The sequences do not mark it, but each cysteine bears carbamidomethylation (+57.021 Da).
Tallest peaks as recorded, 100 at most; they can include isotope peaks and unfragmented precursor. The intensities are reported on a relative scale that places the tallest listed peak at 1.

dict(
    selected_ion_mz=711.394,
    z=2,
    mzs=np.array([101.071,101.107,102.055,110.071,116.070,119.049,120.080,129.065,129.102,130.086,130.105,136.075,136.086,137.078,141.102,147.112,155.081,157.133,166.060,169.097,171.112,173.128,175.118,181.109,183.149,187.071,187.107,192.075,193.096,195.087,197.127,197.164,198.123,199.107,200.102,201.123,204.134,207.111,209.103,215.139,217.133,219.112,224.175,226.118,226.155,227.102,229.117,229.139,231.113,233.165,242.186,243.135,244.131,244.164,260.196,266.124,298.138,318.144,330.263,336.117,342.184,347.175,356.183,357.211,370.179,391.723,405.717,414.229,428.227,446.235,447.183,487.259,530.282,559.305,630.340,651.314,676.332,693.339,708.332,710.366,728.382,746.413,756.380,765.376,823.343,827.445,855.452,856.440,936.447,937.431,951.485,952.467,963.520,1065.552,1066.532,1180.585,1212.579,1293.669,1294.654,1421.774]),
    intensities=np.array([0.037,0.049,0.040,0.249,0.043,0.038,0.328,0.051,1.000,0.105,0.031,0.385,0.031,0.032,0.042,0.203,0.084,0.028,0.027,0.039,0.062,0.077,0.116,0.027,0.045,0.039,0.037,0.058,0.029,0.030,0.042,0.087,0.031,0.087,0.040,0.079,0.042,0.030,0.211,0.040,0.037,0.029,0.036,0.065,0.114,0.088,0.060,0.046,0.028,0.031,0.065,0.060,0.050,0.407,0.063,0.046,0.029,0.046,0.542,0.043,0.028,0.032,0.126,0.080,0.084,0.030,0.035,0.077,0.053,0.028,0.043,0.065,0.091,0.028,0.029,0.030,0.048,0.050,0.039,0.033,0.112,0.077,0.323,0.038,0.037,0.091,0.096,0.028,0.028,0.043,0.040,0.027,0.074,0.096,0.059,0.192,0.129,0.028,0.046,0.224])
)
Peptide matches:
1) KLN[+0.9840]GYVGFANLPK	99%
Modifications: deamidation on N3 | Formula: C67H104N16O18 | Cleavages seen: 9 of 12 | Measured neutral mass: 1420.773 Da
Assigned peaks:
101.107,a(1)
120.080,F immonium
129.102,y(1)-H2O
130.086,y(1)-NH3
130.105,y(1)-H2O isotope
136.075,Y immonium
137.078,Y immonium isotope
147.112,y(1)
224.175,b(2)-H2O
226.155,y(2)-H2O
242.186,b(2)
244.164,y(2)
336.117,int. N[+0.9840]GY
357.211,b(3)
414.229,b(4)
446.235,int. FANL
746.413,y(7)
951.485,b(9)
1065.552,b(10)
1180.585,y(11)
1293.669,y(12)
1421.774,precursor

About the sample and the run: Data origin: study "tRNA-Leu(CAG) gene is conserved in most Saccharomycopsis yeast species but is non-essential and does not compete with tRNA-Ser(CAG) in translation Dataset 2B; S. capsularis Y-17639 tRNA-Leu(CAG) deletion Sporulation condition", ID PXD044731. The sample is from Saccharomycopsis capsularis. Sample conditions: strain: NRRL Y-17639; genotype: tRNA-Leu(CAG) deletion; material: cells; treatment: sporulation condition; medium: YM agar; time: 24 days at 25 °C. Protease used: trypsin. MS/MS acquired on Q Exactive. Fragment m/z values are singly charged equivalents where a charge could be assigned, and as recorded otherwise.